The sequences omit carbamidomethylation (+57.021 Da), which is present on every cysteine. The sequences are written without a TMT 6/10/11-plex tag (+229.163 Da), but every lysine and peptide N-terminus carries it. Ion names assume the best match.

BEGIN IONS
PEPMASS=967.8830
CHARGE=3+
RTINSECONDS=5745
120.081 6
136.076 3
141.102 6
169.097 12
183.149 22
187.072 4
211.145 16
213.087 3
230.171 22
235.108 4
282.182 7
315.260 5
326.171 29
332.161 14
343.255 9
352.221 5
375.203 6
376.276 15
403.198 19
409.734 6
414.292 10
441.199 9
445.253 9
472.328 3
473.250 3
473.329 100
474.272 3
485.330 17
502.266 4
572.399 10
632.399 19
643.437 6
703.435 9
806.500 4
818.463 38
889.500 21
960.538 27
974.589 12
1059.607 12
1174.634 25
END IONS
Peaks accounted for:
y1+ 376.276
y2+ 473.329
y3+ 572.399
y4+ 643.437
y5+ 806.500
y7+ 974.589
b1+ 343.255
b2+ 414.292
b3+ 485.330
b4+ 632.399
b5+ 703.435
b6+ 818.463
b7+ 889.500
b8+ 960.538
b9+ 1059.607
b10+ 1174.634
a1+ 315.260
internal AP-CO 141.102
internal AP 169.097
internal PI-CO 183.149
internal AD 187.072
internal PI 211.145
internal DP 213.087
internal AY 235.108
internal PLA 282.182
internal DPI 326.171
internal PAY 332.161
internal APAY 403.198
internal DPID 441.199
internal PAYAV 502.266
imm F 120.081
imm Y 136.076
intact tag 230.171
Best match: IAAFADAAVDPIDFPLAPAYAVPK
Confidence: 99%
Elemental formula: C133[13C]8H215N27[15N]2O36
Precursor mass error: +6.1 ppm
Share of listed intensity explained: 94%
Protein: Acetyl-CoA acetyltransferase, mitochondrial (Acat1, Q8QZT1)
Order not fixed by the main ion series: P11-A17, P18-A19

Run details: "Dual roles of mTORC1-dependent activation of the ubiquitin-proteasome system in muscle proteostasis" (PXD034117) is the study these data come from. Sample origin: Mus musculus. Conditions of this sample: material: skeletal muscle. Enzyme: trypsin. Acquisition instrument: Q Exactive HF.